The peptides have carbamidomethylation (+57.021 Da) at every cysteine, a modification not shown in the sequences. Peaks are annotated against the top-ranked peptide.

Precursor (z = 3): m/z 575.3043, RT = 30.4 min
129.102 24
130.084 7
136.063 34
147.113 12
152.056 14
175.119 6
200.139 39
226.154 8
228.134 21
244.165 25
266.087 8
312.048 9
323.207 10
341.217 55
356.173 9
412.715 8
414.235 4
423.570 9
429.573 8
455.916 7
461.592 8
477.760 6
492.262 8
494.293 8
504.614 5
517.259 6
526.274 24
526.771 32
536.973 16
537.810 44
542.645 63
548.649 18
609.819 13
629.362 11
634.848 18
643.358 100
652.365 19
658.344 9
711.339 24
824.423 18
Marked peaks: 147.113 -> y1 +K | 244.165 -> y2 +P | 341.217 -> y3 +P | 228.134 -> y4++ +N | 129.102 -> y1-H2O | 130.084 -> y1-NH3 | 226.154 -> y2-H2O | 323.207 -> y3-H2O | 494.293 -> b9-H2O++ | 537.810 -> b10-H3PO4++ | 643.358 -> b12-H3PO4++ | 542.645 -> p-H3PO4+++
Possible peptides:
- RGRPPAEKLS[Phospho]PNPPK, probable
PTMs: phosphorylation on S10 | Elemental formula: C72H123N24O23P | Calculated monoisotopic mass: 1722.8931 Da | Error: -1.1 ppm | Share of listed intensity explained: 49% | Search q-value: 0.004 | Protein match: SWI/SNF-related matrix-associated actin-dependent regulator of chromatin subfamily A member 2 (SMARCA2, P51531)

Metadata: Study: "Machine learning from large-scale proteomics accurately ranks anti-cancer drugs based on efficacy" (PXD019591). Organism(s): Homo sapiens. Sample details: material: cancer cell line. The protease used was trypsin. Run on Q Exactive Plus.